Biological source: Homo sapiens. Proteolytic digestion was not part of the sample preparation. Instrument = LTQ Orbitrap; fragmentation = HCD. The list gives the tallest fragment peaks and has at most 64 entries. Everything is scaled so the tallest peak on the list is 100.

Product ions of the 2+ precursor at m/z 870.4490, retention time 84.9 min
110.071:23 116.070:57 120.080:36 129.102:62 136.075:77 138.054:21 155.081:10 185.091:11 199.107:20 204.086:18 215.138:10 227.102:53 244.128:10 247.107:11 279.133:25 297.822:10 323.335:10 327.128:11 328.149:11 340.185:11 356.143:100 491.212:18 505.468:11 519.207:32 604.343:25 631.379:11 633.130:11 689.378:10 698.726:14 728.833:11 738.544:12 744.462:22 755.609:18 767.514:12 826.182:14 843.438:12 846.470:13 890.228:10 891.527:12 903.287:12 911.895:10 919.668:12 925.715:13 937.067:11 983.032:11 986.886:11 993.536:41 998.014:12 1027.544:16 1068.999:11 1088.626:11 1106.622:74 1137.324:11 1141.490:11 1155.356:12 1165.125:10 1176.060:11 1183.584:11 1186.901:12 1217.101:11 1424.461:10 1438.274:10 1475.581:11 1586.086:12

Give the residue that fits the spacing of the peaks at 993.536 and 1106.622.
Observed 113.086, residue mass 113.084, matched to leucine or isoleucine (L/I).

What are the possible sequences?
GGTFKLELFLPEEYP (confident)

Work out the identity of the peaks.
356.143 [PEE internal], 136.075 [imm. Y], 1106.622 [b10], 116.070 [y1], 993.536 [b9], 120.080 [imm. F], 519.207 [y4-H2O], 279.133 [y2], 604.343 [b6], 846.470 [b8], 340.185 [LPE internal]

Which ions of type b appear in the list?
b6, b8, b9 and b10.

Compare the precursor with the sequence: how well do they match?
A theoretical m/z of 870.4482 puts the error at +1.0 ppm.

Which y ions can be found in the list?
y1 and y2.